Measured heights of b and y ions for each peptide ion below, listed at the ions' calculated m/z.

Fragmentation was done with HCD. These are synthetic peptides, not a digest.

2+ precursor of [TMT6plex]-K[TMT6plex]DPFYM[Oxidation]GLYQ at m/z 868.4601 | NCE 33
{147.076, 330} <y1>
{310.140, 569} <y2>
{423.224, 10} <y3>
{480.245, 20} <y4>
{555.323, 380} <b5^2>
{587.428, 160} <b1>
{627.281, 30} <y5>
{628.841, 300} <b6^2>
{657.352, 869} <b7^2>
{702.455, 929} <b2>
{713.894, 999} <b8^2>
{790.344, 20} <y6>
{795.426, 380} <b9^2>
{946.576, 120} <b4>
{1034.465, 50} <y8>
{1109.640, 130} <b5>
{1256.675, 30} <b6>
{1313.696, 30} <b7>
{1426.781, 40} <b8>

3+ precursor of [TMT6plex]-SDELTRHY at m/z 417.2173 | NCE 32
{182.081, 460} <y1>
{319.140, 180} <y2>
{345.190, 110} <y5^2>
{432.229, 999} <b2>
{466.256, 649} <b6^2>
{475.241, 140} <y3>
{534.785, 200} <b7^2>
{561.272, 849} <b3>
{576.289, 859} <y4>
{674.356, 130} <b4>
{689.373, 200} <y5>
{775.404, 80} <b5>
{931.505, 130} <b6>

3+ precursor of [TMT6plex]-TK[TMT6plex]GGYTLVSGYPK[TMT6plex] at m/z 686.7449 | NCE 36
{237.168, 90} <y2^2>
{318.700, 10} <y3^2>
{331.218, 30} <b1>
{344.742, 10} <b2^2>
{373.252, 10} <b3^2>
{376.276, 110} <y1>
{401.763, 50} <b4^2>
{473.328, 999} <y2>
{483.295, 190} <b5^2>
{533.818, 749} <b6^2>
{590.361, 689} <b7^2>
{636.392, 60} <y3>
{639.895, 330} <b8^2>
{683.411, 170} <b9^2>
{693.413, 170} <y4>
{711.922, 120} <b10^2>
{780.445, 410} <y5>
{793.453, 50} <b11^2>
{879.514, 120} <y6>
{965.582, 30} <b5>
{992.598, 20} <y7>
{1066.630, 50} <b6>
{1093.646, 20} <y8>
{1179.714, 30} <b7>
{1278.782, 10} <b8>
{1422.836, 10} <b10>

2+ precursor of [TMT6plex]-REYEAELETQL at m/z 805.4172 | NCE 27
{132.102, 10} <y1>
{260.160, 100} <y2>
{361.208, 120} <y3>
{386.271, 20} <b1>
{490.251, 40} <y4>
{504.253, 110} <b6^2>
{515.314, 20} <b2>
{560.795, 90} <b7^2>
{625.317, 460} <b8^2>
{675.841, 340} <b9^2>
{678.377, 20} <b3>
{739.870, 999} <b10^2>
{803.415, 10} <y7>
{807.420, 70} <b4>
{878.457, 30} <b5>
{1007.500, 100} <b6>
{1095.520, 10} <y9>
{1120.584, 80} <b7>
{1249.626, 190} <b8>
{1350.674, 100} <b9>

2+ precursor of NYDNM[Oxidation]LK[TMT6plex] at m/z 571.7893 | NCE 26
{278.114, 440} <b2>
{375.723, 120} <y4^2>
{376.276, 999} <y1>
{393.140, 140} <b3>
{433.236, 80} <y5^2>
{489.360, 709} <y2>
{507.183, 90} <b4>
{514.768, 180} <y6^2>
{636.395, 260} <y3>
{654.219, 120} <b5>
{750.438, 280} <y4>
{767.303, 30} <b6>
{865.465, 549} <y5>

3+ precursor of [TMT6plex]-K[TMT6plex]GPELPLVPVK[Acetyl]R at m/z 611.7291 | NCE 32
{175.119, 220} <y1>
{271.176, 60} <y4^2>
{294.218, 60} <b1^2>
{322.728, 80} <b2^2>
{371.255, 20} <b3^2>
{425.779, 100} <y7^2>
{435.776, 829} <b4^2>
{444.293, 20} <y3>
{492.318, 999} <b5^2>
{540.845, 170} <b6^2>
{541.346, 619} <y4>
{587.428, 30} <b1>
{597.387, 669} <b7^2>
{640.414, 160} <y5>
{646.921, 749} <b8^2>
{744.981, 60} <b10^2>
{753.498, 100} <y6>
{830.034, 40} <b11^2>
{850.551, 509} <y7>
{870.545, 50} <b4>
{963.635, 90} <y8>
{983.629, 100} <b5>
{1189.730, 10} <y10>
{1193.766, 10} <b7>
{1246.752, 30} <y11>
{1292.834, 30} <b8>

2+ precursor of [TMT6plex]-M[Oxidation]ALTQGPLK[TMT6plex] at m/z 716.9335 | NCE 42
{376.276, 999} <y1>
{377.206, 230} <b1>
{386.250, 40} <y5^2>
{448.243, 150} <b2>
{489.360, 40} <y2>
{561.327, 70} <b3>
{586.413, 569} <y3>
{643.434, 869} <y4>
{662.374, 40} <b4>
{771.493, 180} <y5>
{790.433, 20} <b5>
{847.455, 20} <b6>
{872.540, 200} <y6>
{985.624, 90} <y7>
{1056.661, 110} <y8>

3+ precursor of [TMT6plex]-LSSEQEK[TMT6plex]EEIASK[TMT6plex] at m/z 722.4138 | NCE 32
{343.254, 589} <b1>
{376.276, 270} <y1>
{430.286, 210} <b2>
{463.308, 460} <y2>
{517.318, 100} <b3>
{534.345, 679} <y3>
{630.864, 400} <b7^2>
{631.890, 679} <y7^2>
{646.361, 270} <b4>
{647.429, 450} <y4>
{695.385, 609} <b8^2>
{696.411, 200} <y8^2>
{759.906, 999} <b9^2>
{774.419, 110} <b5>
{776.472, 300} <y5>
{816.448, 450} <b10^2>
{824.962, 90} <y10^2>
{851.967, 290} <b11^2>
{868.478, 190} <y11^2>
{895.483, 120} <b12^2>
{903.462, 240} <b6>
{905.514, 170} <y6>
{911.994, 659} <y12^2>
{1389.763, 10} <b8>
{1518.805, 20} <b9>
{1631.889, 10} <b10>

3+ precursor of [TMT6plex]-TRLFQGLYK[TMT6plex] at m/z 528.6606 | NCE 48
{244.163, 355} <b2^2>
{300.705, 44} <b3^2>
{331.218, 211} <b1>
{374.239, 67} <b4^2>
{376.276, 999} <y1>
{438.269, 211} <b5^2>
{466.779, 333} <b6^2>
{487.319, 122} <b2>
{523.321, 100} <b7^2>
{539.339, 855} <y2>
{600.403, 33} <b3>
{627.382, 22} <y8^2>
{652.423, 111} <y3>
{709.445, 311} <y4>
{747.471, 100} <b4>
{837.503, 44} <y5>
{875.530, 44} <b5>
{932.552, 144} <b6>
{984.572, 33} <y6>
{1045.636, 33} <b7>
{1097.656, 22} <y7>

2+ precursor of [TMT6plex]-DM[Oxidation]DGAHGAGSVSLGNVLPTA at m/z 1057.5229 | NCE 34
{191.103, 140} <y2>
{288.155, 519} <y3>
{345.197, 150} <b1>
{401.239, 110} <y4>
{572.748, 460} <b10^2>
{607.260, 150} <b3>
{622.282, 230} <b11^2>
{665.798, 350} <b12^2>
{722.340, 110} <b13^2>
{735.318, 150} <b5>
{750.851, 390} <b14^2>
{807.873, 999} <b15^2>
{857.407, 360} <b16^2>
{872.377, 170} <b6>
{913.949, 50} <b17^2>
{929.398, 60} <b7>
{1000.436, 100} <b8>
{1057.589, 759} <y11>
{1144.489, 50} <b10>
{1243.557, 50} <b11>

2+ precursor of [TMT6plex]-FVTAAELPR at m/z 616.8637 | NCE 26
{175.119, 130} <y1>
{272.172, 140} <y2>
{377.239, 310} <b1>
{385.256, 789} <y3>
{476.307, 240} <b2>
{514.298, 30} <y4>
{577.355, 100} <b3>
{585.336, 70} <y5>
{648.392, 130} <b4>
{656.373, 80} <y6>
{719.429, 140} <b5>
{757.420, 280} <y7>
{848.472, 999} <b6>
{856.489, 380} <y8>
{961.556, 500} <b7>
{1058.608, 30} <b8>

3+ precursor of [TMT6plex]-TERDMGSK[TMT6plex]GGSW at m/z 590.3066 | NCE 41
{205.097, 799} <y1>
{292.129, 480} <y2>
{308.684, 400} <b3^2>
{331.218, 519} <b1>
{366.198, 999} <b4^2>
{460.260, 679} <b2>
{503.745, 200} <b7^2>
{616.362, 320} <b3>
{655.330, 200} <y10^2>
{719.851, 160} <y11^2>
{731.389, 559} <b4>
{739.395, 240} <b10^2>
{763.430, 320} <y5>
{850.462, 320} <y6>
{907.484, 839} <y7>
{1006.482, 719} <b7>
{1038.524, 559} <y8>
{1153.551, 320} <y9>

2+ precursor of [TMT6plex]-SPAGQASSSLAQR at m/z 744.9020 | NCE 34
{175.119, 280} <y1>
{303.178, 40} <y2>
{317.202, 999} <b1>
{374.215, 40} <y3>
{485.292, 100} <b3>
{542.314, 40} <b4>
{574.331, 20} <y5>
{586.805, 200} <y12^2>
{661.363, 50} <y6>
{670.372, 140} <b5>
{741.409, 90} <b6>
{748.395, 90} <y7>
{819.432, 130} <y8>
{828.441, 70} <b7>
{915.473, 50} <b8>
{947.490, 30} <y9>
{1002.505, 90} <b9>
{1004.512, 150} <y10>
{1075.549, 90} <y11>
{1115.589, 100} <b10>
{1172.602, 829} <y12>
{1186.627, 60} <b11>
{1314.685, 100} <b12>

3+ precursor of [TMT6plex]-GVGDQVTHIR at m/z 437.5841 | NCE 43
{175.119, 619} <y1>
{213.135, 180} <y3^2>
{263.658, 30} <y4^2>
{287.192, 460} <b1>
{288.203, 320} <y2>
{386.260, 370} <b2>
{425.262, 220} <y3>
{443.282, 440} <b3>
{526.310, 310} <y4>
{558.308, 999} <b4>
{625.378, 60} <y5>
{686.367, 120} <b5>